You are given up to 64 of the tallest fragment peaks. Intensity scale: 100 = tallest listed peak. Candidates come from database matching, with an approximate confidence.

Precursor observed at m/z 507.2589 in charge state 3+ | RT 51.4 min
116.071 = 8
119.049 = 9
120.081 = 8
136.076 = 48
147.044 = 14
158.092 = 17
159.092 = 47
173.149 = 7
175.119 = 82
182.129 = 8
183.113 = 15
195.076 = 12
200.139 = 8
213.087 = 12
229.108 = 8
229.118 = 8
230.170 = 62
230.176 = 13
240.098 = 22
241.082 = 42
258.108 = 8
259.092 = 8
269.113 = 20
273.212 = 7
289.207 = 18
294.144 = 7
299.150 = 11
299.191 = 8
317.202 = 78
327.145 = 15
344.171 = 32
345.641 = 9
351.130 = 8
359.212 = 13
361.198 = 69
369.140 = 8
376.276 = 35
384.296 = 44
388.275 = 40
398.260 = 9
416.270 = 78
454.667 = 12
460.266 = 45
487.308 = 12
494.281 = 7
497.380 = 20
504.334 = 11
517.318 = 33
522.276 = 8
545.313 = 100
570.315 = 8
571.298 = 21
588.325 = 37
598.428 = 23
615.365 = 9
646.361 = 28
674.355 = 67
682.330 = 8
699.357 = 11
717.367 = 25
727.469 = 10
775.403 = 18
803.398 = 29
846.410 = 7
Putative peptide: [TMT6plex]-SVEEEEQVWR (99%)
Calculated mass: 1518.7517 Da
Protein match: Ribosome-binding protein 1 (RRBP1, Q9P2E9)
Protein positions: 1148-1157
Species: Homo sapiens
Measured neutral mass: 1518.755 Da
Ion assignments:
y1-NH3 158.092
imm. W 159.092
y1 175.119
int(VE) 229.118
intact tag 230.170
int(EQ-H2O) 240.098
int(EE-H2O) 241.082
int(EQ) 258.108
int(EE) 259.092
a1 289.207
b1 317.202
y2-NH3 344.171
y2 361.198
a2 388.275
b2-H2O 398.260
b2 416.270
y3 460.266
a3 517.318
b3 545.313
y4-H2O 570.315
y4-NH3 571.298
y4 588.325
a4 646.361
b4 674.355
y5-H2O 699.357
y5 717.367
a5 775.403
b5 803.398
y6 846.410

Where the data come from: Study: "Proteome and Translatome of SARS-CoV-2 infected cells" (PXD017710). The analysed material came from Homo sapiens. Recorded for this sample: run type: fraction series; material: cells; fraction: 1. The sample was digested using trypsin. Instrument: Q Exactive HF (fragmentation by HCD).